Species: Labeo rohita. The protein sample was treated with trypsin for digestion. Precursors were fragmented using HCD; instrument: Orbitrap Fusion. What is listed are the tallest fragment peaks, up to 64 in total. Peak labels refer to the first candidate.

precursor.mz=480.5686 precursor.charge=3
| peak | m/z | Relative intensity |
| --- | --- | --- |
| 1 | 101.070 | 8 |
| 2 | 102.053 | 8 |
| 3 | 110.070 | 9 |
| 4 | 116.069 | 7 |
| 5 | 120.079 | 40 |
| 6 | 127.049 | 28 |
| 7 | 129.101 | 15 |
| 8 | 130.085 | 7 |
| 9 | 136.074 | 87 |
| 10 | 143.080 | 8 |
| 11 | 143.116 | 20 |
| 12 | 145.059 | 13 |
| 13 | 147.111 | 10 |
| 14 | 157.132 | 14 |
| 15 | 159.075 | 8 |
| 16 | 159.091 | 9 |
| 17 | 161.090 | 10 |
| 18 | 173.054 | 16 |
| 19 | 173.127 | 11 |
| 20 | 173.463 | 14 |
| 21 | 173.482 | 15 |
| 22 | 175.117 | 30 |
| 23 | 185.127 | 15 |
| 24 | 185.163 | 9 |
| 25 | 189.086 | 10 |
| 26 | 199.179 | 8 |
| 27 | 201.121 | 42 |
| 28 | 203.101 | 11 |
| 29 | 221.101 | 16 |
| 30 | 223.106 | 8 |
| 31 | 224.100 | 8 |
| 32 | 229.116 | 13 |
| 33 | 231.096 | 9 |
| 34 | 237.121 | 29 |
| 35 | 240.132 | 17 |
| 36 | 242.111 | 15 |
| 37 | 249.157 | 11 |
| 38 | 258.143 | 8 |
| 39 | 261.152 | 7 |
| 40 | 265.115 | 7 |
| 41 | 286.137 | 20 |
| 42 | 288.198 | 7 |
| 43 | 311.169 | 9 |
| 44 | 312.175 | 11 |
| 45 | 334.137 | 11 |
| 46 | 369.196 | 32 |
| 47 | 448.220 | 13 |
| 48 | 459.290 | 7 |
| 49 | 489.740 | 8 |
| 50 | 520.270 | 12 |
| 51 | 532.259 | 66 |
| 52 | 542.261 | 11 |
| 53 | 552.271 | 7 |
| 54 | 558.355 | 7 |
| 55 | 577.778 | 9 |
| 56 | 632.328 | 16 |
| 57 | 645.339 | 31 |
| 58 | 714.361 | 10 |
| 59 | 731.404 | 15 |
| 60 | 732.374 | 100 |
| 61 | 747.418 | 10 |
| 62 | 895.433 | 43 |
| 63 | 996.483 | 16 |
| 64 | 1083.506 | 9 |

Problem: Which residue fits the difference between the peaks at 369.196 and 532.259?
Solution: The spacing comes out at 163.063. That corresponds to tyrosine (Y), residue mass 163.063.

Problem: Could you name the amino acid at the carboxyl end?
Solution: R (arginine).

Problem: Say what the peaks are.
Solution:
* 110.070 = H immonium
* 136.074 = Y immonium
* 145.059 = a2
* 157.132 = internal LA-28
* 159.075 = internal AS
* 161.090 = internal ST-28
* 173.054 = b2
* 173.127 = internal SL-28
* 175.117 = y1
* 185.127 = internal LA
* 189.086 = internal ST
* 201.121 = internal SL
* 229.116 = internal DL
* 237.121 = internal TY-28
* 258.143 = a3
* 265.115 = internal TY
* 286.137 = b3
* 312.175 = y2
* 369.196 = y3
* 448.220 = y7^2
* 489.740 = y8-18^2
* 532.259 = y4
* 542.261 = y9^2
* 577.778 = y10^2
* 645.339 = y5
* 714.361 = y6-18
* 732.374 = y6
* 895.433 = y7
* 996.483 = y8
* 1083.506 = y9

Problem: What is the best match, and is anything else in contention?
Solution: GDLASTYSLYGHR
Estimated confidence: 0.99

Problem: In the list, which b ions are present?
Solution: b2 and b3.

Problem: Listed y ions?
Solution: y1, y2, y3, y4, y5, y6, y7, y8, y9 and y10.

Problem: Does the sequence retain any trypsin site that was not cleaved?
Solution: There are none.